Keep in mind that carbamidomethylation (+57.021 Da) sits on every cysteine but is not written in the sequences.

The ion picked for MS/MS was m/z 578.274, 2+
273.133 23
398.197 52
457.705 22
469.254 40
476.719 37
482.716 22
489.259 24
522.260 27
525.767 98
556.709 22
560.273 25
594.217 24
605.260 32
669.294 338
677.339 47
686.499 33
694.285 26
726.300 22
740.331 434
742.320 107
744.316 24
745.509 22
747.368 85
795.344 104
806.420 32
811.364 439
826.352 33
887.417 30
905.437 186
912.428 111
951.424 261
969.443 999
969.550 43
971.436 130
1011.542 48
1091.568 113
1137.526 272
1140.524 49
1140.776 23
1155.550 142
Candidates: {"SVGTAAM(+15.99)EM(+15.99)VK": "confident"}
Modifications: oxidation on M7 and oxidation on M9
Theoretical neutral mass: 1154.5311 Da
Matched intensity: 64%
Bonds covered: 6 of 10
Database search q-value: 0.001
Order not fixed by the main ion series: S1-V2, E8-K11
Peak labels: 398.197 [b(5)-18] | 522.260 [y(4)] | 669.294 [y(5)] | 740.331 [y(6)] | 747.368 [y(7)-64] | 811.364 [y(7)] | 905.437 [y(9)-64] | 912.428 [y(8)] | 951.424 [y(9)-18] | 969.443 [y(9)]

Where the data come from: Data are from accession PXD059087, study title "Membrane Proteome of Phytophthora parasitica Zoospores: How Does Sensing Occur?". Derived from Phytophthora nicotianae. Recorded for this sample: material: zoospore cell body membrane fraction; time: zoospore stage; medium: V8 liquid medium, then 2% water agar for 7 days, zoospores released in water; extract: membrane-enriched (Mem-PER), SDS-PAGE gel band in-gel tryptic digest. Proteins were digested with trypsin. Instrument for these spectra: timsTOF Pro.